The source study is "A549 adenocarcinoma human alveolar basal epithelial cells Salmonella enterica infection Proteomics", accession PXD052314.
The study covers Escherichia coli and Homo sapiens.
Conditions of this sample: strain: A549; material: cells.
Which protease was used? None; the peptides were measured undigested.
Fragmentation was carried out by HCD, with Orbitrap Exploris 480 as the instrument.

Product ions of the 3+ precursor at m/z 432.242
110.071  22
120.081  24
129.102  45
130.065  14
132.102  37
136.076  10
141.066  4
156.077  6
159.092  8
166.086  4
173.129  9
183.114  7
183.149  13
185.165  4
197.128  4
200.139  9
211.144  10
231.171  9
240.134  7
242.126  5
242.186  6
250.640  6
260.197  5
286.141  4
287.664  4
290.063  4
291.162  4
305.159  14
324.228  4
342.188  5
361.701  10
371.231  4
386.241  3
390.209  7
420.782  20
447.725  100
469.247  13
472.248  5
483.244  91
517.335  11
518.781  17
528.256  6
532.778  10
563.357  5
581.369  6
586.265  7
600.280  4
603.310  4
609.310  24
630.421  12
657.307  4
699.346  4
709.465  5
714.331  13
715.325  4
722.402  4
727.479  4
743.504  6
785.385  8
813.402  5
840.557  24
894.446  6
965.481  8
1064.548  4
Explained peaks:
- 110.071: imm H
- 132.102: y1
- 231.171: y2
- 286.141: internal IGD
- 305.159: b5(2+)
- 361.701: b6(2+)
- 390.209: b7(2+)
- 447.725: b8(2+)
- 472.248: b4
- 483.244: b9(2+)
- 532.778: b10(2+)
- 609.310: b5
- 722.402: b6
- 894.446: b8
- 965.481: b9
- 1064.548: b10
Best hit: RDLSHIGDAVVI
ID confidence: 0.99
Formula: C56H95N17O18; Intensity explained: 46%; Bond coverage: 8 of 11; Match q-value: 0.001; Protein match: Proliferating cell nuclear antigen (PCNA, P12004); Organism: Homo sapiens; Stretches of unproven order: R1-S4